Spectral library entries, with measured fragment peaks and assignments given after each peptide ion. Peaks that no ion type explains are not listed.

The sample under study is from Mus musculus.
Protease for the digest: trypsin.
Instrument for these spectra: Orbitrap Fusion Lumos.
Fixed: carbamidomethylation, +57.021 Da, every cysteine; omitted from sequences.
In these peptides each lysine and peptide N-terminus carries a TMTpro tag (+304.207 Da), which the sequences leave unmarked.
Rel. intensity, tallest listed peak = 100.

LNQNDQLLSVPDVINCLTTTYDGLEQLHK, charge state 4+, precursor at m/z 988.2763
110.071 12 (Imm-H) | 136.075 16 (Imm-Y) |
213.087 44 (int(PD)) | 305.214 22 (tag ion) |
312.155 52 (int(VPD)) | 388.164 12 (int(INC)) |
418.298 54 (b(1)) | 451.319 62 (y(1)) |
532.341 40 (b(2)) | 539.282 10 (int(PDVIN)) |
588.378 54 (y(2)) | 660.399 53 (b(3)) |
701.461 19 (y(3)) | 774.441 18 (b(4)) |
829.520 10 (y(4)) | 872.442 29 (b(5)-NH3) |
889.468 96 (b(5)) | 958.561 15 (y(5)) |
1000.500 24 (b(6)-NH3) | 1017.526 100 (b(6)) |
1128.667 31 (y(7)) | 1130.610 72 (b(7)) |
1243.693 35 (b(8)) | 1312.713 25 (b(9)-H2O) |
1406.756 23 (y(9)) | 1411.781 11 (b(10)-H2O) |
1507.804 11 (y(10)) | 1608.849 19 (y(11)) |
1709.898 20 (y(12))
Chance of being right: 99%